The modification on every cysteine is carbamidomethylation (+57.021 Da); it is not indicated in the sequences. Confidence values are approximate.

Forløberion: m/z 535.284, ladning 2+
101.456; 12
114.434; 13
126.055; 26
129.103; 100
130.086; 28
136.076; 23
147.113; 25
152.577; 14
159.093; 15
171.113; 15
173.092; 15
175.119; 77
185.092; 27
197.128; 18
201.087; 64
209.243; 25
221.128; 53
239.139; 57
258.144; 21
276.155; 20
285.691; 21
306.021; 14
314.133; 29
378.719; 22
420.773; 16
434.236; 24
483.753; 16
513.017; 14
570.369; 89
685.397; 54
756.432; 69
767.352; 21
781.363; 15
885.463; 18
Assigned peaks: 175.119 [y_1], 570.369 [y_5], 285.691 [y_5^2+], 685.397 [y_6], 756.432 [y_7], 378.719 [y_7^2+], 885.463 [y_8], 185.092 [b_2], 314.133 [b_3], 767.352 [b_8], 434.236 [y_8-H2O^2+], 173.092 [internal AE-CO], 201.087 [internal AE]
Candidate: (ac)-AAEADGPLKR (near certain, 99%)
Formula: C45H76N14O16 | Source protein: Mannose-P-dolichol utilization defect 1 protein (MPDU1, O75352) | Position in protein: 2-11

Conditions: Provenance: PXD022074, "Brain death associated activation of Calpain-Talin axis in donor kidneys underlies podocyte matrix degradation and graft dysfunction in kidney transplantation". The sample was prepared from Homo sapiens. Experimental condition: run type: fraction series; material: kidney cortex biopsy, pooled; fraction: gel slice 12. Proteolytic enzyme: trypsin. Measured on Q Exactive HF.